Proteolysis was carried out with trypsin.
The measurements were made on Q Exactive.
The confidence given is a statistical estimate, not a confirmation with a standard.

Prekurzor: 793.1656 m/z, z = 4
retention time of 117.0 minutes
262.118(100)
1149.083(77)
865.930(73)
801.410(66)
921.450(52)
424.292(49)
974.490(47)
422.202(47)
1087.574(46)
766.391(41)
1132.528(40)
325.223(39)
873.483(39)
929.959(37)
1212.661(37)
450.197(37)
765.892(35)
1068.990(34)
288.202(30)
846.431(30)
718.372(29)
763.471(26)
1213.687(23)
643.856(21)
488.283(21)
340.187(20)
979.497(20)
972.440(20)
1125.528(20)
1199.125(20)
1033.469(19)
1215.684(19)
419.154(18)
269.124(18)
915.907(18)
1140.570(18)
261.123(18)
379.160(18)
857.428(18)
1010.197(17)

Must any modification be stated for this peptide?
No, there is none to report.

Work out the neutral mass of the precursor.
Applying (m/z − 1.00728) × 4 yields 3168.633 Da.

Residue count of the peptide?
Residue count: 29.

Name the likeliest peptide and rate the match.
1) AASGYPVKVPLEVQEADEAKLQQTEAELR	99%

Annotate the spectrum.
internal-YP = 261.123, b4-H2O = 269.124, y2 = 288.202, internal-PVK = 325.223, internal-PLE = 340.187, internal-ASGY = 379.160, a5 = 422.202, internal-PVKV = 424.292, b5 = 450.197, y4 = 488.283, y11²⁺ = 643.856, y6 = 718.372, y13²⁺ = 765.892, y20³⁺ = 766.391, y14²⁺ = 801.410, y7 = 846.431, y15²⁺ = 865.930, b9 = 873.483, y16-NH3²⁺ = 921.450, y16²⁺ = 929.959, y8 = 974.490, y17²⁺ = 979.497, y9 = 1087.574, y20-NH3²⁺ = 1140.570, y20²⁺ = 1149.083, b12 = 1212.661

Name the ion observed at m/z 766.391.
That's y20³⁺ at m/z 766.391, in other words the last 20 residues (PLEVQEADEAKLQQTEAELR), charge 3+.

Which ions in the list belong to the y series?
y2, y4, y6, y7, y8, y9, y11, y13, y14, y15, y16, y17 and y20.